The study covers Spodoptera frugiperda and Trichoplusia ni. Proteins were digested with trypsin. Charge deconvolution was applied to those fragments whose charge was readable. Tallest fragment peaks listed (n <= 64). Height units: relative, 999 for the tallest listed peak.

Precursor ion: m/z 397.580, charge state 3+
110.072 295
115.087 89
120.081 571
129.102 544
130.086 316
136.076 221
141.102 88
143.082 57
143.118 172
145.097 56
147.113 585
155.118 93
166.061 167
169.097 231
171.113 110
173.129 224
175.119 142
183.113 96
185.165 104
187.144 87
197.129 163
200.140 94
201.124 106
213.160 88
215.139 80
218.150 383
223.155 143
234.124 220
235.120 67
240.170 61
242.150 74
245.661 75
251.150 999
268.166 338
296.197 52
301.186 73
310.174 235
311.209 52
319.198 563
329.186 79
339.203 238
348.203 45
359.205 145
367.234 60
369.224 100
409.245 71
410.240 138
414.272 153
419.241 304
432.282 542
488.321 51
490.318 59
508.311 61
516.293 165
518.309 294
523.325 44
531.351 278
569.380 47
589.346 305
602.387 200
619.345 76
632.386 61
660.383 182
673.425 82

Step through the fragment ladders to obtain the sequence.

The precursor, m/z 397.580 with charge state 3+, has neutral mass 1189.718 Da.

y ions: C-terminus first, starting mass water plus a proton (19.018):
y1 147.113: +128.095 = K
y2 218.150: +71.037 = A
y3 319.198: +101.048 = T
y4 432.282: +113.084 = L/I
y5 531.351: +99.069 = V
y6 602.387: +71.036 = A
y7 673.425: +71.038 = A
Between the last y ion and the whole peptide (MH+): 517.30 = residues left unassigned

Reading from the N-terminal end, the b series starts at a proton (1.007):
b2 251.150: +250.143 = maybe H + L/I; order not shown
b3 348.203: +97.053 = P
b4 419.241: +71.038 = A
b5 518.309: +99.068 = V
b6 589.346: +71.037 = A
b7 660.383: +71.037 = A

These steps get as far as (250.143 Da)PAVAAVLTAK, leaving the gaps open. I and L are not distinguished.

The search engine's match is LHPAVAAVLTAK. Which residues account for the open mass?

250.143: LH, 250.143 by calculation
The whole peptide comes to 1189.718 Da, against 1189.718 measured.

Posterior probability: 0.99
Peak assignments: imm H = 110.07, int AA-CO = 115.09, y1-H2O = 129.10, y1-NH3 = 130.09, int PA-CO = 141.10, int AA = 143.08, int AV-CO = 143.12, y1 = 147.11, int PA = 169.10, int AV = 171.11, int VL-CO = 185.17, int LT-CO = 187.14, int LT-H2O = 197.13, y2-H2O = 200.14, y2-NH3 = 201.12, int VL = 213.16, int LT = 215.14, y2 = 218.15, a2 = 223.16, int HP = 235.12, int AVA = 242.15, b2 = 251.15, int PAV = 268.17, y3-H2O = 301.19, y3 = 319.20, int PAVA = 339.20, b3 = 348.20, int PAVAA = 410.24, y4-H2O = 414.27, b4 = 419.24, y4 = 432.28, b5 = 518.31, y5 = 531.35, b6 = 589.35, y6 = 602.39, a7 = 632.39, b7 = 660.38, y7 = 673.43